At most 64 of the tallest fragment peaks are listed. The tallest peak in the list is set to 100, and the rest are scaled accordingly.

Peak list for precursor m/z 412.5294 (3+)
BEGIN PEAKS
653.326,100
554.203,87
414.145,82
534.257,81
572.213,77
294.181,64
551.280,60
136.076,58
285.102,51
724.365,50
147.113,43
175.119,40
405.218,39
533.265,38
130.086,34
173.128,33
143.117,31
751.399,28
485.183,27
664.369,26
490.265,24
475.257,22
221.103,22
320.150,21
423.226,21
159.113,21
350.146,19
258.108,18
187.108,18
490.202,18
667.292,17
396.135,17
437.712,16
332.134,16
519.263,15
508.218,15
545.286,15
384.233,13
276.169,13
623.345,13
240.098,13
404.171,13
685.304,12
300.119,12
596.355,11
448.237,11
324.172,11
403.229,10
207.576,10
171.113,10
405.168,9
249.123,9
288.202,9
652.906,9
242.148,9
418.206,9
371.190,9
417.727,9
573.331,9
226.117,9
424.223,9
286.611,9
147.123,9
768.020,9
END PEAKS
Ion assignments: 147.113 [y1], 294.181 [y2], 423.226 [y3], 551.280 [y4], 664.369 [y5], 751.399 [y6], 285.102 [b2], 414.145 [b3], 207.576 [b3^2], 485.183 [b4], 572.213 [b5], 286.611 [b5^2], 685.304 [b6], 130.086 [y1-NH3], 276.169 [y2-H2O], 405.218 [y3-H2O], 534.257 [y4-NH3], 324.172 [y5-NH3^2], 221.103 [b2-CH4SO], 350.146 [b3-CH4SO], 396.135 [b3-H2O], 508.218 [b5-CH4SO], 554.203 [b5-H2O], 667.292 [b6-H2O], 240.098 [QE-H2O internal], 258.108 [QE internal]
Interpretation: HM(+15.99)EASLQEFK (confident)
Modifications: oxidation on M2
Molecular formula: C53H82N14O18S
Precursor error: +0.9 ppm
Intensity explained: 55%
Bond coverage: 8 of 9
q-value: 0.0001
Protein match: Insulin-like growth factor-binding protein 5 (Igfbp5, Q07079)
Residues: 194-203
Stretches of unproven order: H1-M2

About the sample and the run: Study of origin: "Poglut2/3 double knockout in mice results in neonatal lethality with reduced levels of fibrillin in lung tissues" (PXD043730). The sample was prepared from Mus musculus. Enzymatic digestion was performed using trypsin. The spectra come from Q Exactive, and fragmentation was by HCD.